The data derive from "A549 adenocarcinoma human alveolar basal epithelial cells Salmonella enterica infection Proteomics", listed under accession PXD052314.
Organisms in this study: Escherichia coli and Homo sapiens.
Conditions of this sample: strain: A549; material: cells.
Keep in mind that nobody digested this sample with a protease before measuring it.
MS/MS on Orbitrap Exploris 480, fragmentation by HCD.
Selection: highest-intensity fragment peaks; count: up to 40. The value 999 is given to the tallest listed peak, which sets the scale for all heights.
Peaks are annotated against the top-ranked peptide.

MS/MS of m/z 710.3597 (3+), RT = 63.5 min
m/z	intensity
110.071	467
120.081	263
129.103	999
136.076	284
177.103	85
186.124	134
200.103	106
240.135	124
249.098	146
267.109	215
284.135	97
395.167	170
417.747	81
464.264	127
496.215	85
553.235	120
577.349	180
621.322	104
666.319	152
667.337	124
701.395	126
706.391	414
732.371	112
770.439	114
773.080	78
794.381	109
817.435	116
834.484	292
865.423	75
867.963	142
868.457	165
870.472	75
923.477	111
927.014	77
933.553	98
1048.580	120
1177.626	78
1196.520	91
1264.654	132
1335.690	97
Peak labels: y4 = 464.264 | y5 +I = 577.349 | y6 +E = 706.391 | y7 +K = 834.484 | y7 2+ = 417.747 | y8 +V = 933.553 | y9 +D = 1048.580 | y10 +E = 1177.626 | y11 +S = 1264.654 | y12 +A = 1335.690 | y13 2+ +Q = 732.371 | y15 2+ +GI = 817.435 | y16 2+ +T = 867.963 | b2 +[Acetyl]-SH = 267.109 | b3 +Q = 395.167 | b4 +T = 496.215 | b5 +G = 553.235 | b6 +I = 666.319 | b7 +Q = 794.381 | b8 +A = 865.423 | b11 +SED = 1196.520 | y17-NH3 2+ = 923.477 | b2-H2O = 249.098 | QA internal = 200.103 | H immonium = 110.071 | F immonium = 120.081 | y16 2+ iso1 = 868.457
Likeliest peptide: [Acetyl]-SHQTGIQASEDVKEIFARA - 0.99
Modifications: acetylation on the N-terminus
Elemental formula: C91H145N27O32
Monoisotopic mass: 2128.0549 Da
Mass error: +1.1 ppm
Bonds covered: 14 of 18
Precursor neutral mass: 2128.057 Da